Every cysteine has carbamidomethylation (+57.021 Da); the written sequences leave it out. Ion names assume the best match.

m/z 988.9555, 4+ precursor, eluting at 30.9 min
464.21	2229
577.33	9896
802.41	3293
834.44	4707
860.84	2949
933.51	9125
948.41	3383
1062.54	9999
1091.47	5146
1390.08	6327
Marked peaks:
| m/z | ion |
|---|---|
| 577.33 | y5 |
| 834.44 | y7 |
| 933.51 | y8 |
| 1062.54 | y9 |
| 1091.47 | b11 |
Suggested sequence: ASETESSAKAEAGGDGEEEEKYETYEIEVEQPYGLK
Certainty: possible
Lower-ranked matches: none close
Measured neutral mass: 3951.793 Da

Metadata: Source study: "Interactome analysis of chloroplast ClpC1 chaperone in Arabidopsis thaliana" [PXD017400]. Source species: Arabidopsis thaliana. Experimental condition: material: rosette leaf, StrepTactin affinity eluate. Digestion was done with trypsin. Instrument = Q Exactive.